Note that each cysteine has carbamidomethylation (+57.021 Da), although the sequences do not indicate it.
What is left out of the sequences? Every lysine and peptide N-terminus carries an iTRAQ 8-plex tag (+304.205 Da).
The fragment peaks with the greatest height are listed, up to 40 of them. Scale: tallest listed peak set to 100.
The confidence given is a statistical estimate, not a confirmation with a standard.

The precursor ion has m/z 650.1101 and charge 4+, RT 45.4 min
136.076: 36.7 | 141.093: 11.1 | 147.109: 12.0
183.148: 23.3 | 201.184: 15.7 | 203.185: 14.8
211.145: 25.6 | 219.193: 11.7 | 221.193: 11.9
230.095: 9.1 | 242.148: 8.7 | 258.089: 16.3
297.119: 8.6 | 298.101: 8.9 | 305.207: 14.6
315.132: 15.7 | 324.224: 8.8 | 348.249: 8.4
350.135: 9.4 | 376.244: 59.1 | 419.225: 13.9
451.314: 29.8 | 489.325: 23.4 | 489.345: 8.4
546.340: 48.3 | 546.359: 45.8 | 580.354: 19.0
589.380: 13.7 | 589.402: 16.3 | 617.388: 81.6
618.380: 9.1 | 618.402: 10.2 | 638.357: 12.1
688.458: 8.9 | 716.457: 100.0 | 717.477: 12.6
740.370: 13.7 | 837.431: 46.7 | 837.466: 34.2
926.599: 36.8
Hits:
1. AIGAVPLIQGEYMIPCEK, very high, 99%
Modifications: only the fixed ones
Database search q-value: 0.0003
Neutral mass: 2596.411 Da
Peak assignments: 136.076 -> Y immonium, 230.095 -> internal PC-CO, 242.148 -> internal IQ, 258.089 -> internal PC, 305.207 -> intact tag, 324.224 -> internal PLI, 348.249 -> a1+, 376.244 -> b1+, 419.225 -> y4++, 451.314 -> y1+, 489.325 -> b2+, 546.359 -> b3+, 580.354 -> y2+, 617.388 -> b4+, 688.458 -> a5+, 716.457 -> b5+, 837.431 -> y4+, 926.599 -> b7+

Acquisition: The analysed material came from Mus musculus. The sample: material: cultured fibroblast cells; time: 24 h treatment; medium: DMEM with 10% fetal bovine serum; mixed in run: normal NIH-3T3 and Ras-transformed NIH-3T3 cells treated with vehicle (DMSO), geldanamycin, PU-H71 or pochoxime A. The protease used was trypsin. The instrument used was TripleTOF 5600.